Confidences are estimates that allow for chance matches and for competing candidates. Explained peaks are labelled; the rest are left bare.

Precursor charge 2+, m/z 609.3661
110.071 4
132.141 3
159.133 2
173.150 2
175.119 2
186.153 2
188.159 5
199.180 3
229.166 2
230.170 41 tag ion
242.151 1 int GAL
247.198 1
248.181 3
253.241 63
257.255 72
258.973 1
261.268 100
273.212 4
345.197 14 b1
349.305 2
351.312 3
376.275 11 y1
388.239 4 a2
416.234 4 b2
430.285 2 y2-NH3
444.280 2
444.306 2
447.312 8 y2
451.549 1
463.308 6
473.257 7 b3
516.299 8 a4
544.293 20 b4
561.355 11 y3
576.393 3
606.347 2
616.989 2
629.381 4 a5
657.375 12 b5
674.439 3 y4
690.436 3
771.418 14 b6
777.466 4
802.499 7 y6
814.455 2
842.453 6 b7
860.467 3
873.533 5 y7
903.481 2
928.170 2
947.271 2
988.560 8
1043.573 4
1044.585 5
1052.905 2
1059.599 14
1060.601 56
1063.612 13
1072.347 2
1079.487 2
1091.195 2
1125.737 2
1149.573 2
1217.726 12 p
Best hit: (tmt)-DAGALNAK(tmt)
Reliability: firm, 99%
Formula: C47[13C]8H94N12[15N]2O16; Precursor error: -0.4 ppm; Explained intensity: 32%; Backbone bonds with an ion: 7 of 7; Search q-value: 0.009; From protein: Dynein heavy chain, axonemal (MGAL_10B002493, A0A8B6FN07); Organism: Mytilus galloprovincialis; Observed mass: 1216.718 Da; Order not fixed by the main ion series: none

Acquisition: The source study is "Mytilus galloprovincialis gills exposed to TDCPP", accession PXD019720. Sample origin: Mytilus galloprovincialis. Experimental condition: run type: fraction series; material: gills; mixed conditions: control, solvent control (acetone) and TDCPP 10 µg/L at 7 and 28 days; extract: high pH reversed-phase peptide fraction; fraction: fraction 4. The proteins were cleaved with trypsin. Instrument: LTQ Orbitrap Elite.